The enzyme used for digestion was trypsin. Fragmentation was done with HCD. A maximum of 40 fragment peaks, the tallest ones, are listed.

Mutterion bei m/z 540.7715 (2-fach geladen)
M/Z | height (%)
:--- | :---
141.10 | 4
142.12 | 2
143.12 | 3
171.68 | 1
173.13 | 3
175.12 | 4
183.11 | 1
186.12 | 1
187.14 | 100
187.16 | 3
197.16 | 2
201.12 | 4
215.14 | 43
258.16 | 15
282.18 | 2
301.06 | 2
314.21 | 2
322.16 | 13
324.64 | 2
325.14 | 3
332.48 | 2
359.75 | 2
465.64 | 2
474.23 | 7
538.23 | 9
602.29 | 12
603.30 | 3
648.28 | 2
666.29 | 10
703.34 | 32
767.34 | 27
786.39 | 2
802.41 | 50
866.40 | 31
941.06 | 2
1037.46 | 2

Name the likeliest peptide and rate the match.
1. TIVTQTDM[+15.9949]R [very high]

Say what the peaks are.
173.13 = VT-CO internal, 175.12 = y(1), 183.11 = VT-H2O internal, 187.14 = a(2), 201.12 = VT internal, 215.14 = b(2), 258.16 = y(2)-CH4SO, 314.21 = b(3), 322.16 = y(2), 324.64 = y(5)-H2O(2+), 474.23 = y(4)-CH4SO, 538.23 = y(4), 602.29 = y(5)-CH4SO, 648.28 = y(5)-H2O, 666.29 = y(5), 703.34 = y(6)-CH4SO, 767.34 = y(6), 802.41 = y(7)-CH4SO, 866.40 = y(7)

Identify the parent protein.
Protein kinase domain-containing protein (B9G79_03640, A0A1Z3N5I6, Bdellovibrio bacteriovorus), residues 334 to 342.